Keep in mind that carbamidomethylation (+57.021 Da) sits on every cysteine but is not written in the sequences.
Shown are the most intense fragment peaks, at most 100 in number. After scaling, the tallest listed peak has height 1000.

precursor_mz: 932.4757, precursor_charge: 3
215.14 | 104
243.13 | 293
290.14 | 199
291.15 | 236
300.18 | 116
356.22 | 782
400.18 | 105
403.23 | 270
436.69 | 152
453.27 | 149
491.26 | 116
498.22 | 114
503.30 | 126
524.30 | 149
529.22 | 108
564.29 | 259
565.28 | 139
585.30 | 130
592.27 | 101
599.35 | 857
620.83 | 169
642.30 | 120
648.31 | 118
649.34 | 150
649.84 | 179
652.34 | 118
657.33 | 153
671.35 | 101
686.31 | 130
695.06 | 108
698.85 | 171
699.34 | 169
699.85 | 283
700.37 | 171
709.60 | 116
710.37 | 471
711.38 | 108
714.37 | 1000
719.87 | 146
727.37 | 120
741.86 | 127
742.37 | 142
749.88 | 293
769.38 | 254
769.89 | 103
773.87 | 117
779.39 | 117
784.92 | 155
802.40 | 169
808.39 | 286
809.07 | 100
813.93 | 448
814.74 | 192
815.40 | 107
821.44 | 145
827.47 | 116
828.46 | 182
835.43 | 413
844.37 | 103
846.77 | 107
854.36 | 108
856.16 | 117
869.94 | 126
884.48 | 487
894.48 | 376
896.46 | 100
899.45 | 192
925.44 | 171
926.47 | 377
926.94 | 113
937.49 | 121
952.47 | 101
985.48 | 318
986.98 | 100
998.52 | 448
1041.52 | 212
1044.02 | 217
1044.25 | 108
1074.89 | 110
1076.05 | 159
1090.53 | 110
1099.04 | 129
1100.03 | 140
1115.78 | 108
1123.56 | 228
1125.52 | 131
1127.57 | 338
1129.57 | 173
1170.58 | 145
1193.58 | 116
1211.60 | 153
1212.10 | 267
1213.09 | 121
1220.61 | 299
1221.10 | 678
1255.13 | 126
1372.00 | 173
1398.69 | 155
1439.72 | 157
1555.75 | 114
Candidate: ELIPAGEALM(ox)EGLGTGIENGLDPVLDR
Est. probability: 98%
Competing matches: n/a
PTMs: oxidation on M10 | Elemental formula: C120H199N31O43S | Precursor error: -0.2 ppm | Source protein: Tapemeasure protein (22, Q9B099) | Position in protein: 562-588
Marked peaks:
290.14 y2 +DR
403.23 y3 +L
599.35 y5 +PV
300.18 y5^2
714.37 y6 +D
827.47 y7 +L
884.48 y8 +G
998.52 y9 +N
1127.57 y10 +E
564.29 y10^2
620.83 y11^2 +I
649.34 y12^2 +G
1398.69 y13 +T
699.85 y13^2
784.92 y15^2 +LG
1220.61 y24^2
243.13 b2 +EL
356.22 b3 +I
453.27 b4 +P
524.30 b5 +A
710.37 b7 +GE
894.48 b9 +AL
1041.52 b10 +M(ox)
1170.58 b11 +E
1555.75 b16
719.87 y14-NH3^2
1099.04 y21-H2O^2
1211.60 y24-H2O^2
1212.10 y24-NH3^2
215.14 a2
926.47 precursor-H2O^3
400.18 internal-NGLD
649.84 y12^2+i
1221.10 y24^2+i

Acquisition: The sample was sourced from Mycobacterium phage Bxb1. Experimental condition: material: purified phage particles; extract: SDS lysate, S-trap tryptic digest. Proteolytic enzyme: trypsin. Note that the instrument was timsTOF Pro 2.